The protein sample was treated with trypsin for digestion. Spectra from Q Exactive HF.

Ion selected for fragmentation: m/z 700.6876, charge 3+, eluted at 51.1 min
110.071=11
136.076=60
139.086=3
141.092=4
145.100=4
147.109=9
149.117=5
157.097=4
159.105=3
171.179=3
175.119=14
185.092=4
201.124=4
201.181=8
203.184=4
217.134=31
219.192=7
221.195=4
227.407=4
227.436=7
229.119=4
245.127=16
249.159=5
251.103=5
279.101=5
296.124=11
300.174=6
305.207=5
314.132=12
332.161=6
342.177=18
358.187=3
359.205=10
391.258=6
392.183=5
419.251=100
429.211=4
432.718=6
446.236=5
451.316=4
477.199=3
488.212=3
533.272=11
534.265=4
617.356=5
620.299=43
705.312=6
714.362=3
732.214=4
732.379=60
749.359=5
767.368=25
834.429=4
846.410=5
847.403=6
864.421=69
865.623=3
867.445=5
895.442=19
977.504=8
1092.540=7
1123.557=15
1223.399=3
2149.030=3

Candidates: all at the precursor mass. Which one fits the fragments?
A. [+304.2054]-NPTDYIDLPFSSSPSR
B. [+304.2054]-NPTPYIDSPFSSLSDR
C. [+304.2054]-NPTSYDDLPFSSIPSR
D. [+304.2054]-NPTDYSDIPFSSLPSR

A, [+304.2054]-NPTDYIDLPFSSSPSR.

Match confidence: 0.99
Matched peaks: [(136.08, "immonium Y"), (157.10, "internal SP-CO"), (175.12, "y1"), (185.09, "internal SP"), (201.12, "internal ID-CO"), (229.12, "internal ID"), (245.13, "y2-NH3"), (296.12, "internal PTD-H2O"), (314.13, "internal PTD"), (332.16, "internal PFS"), (342.18, "y3-NH3"), (359.21, "y3"), (391.26, "a1"), (392.18, "internal DYI"), (419.25, "b1"), (429.21, "y4-NH3"), (432.72, "y8++"), (446.24, "y4"), (477.20, "internal PTDY"), (533.27, "y5"), (617.36, "b3"), (620.30, "y6"), (705.31, "internal PTDYID"), (732.38, "b4"), (749.36, "y7-H2O"), (767.37, "y7"), (846.41, "y8-H2O"), (864.42, "y8"), (895.44, "b5"), (977.50, "y9"), (1092.54, "y10"), (1123.56, "b7")]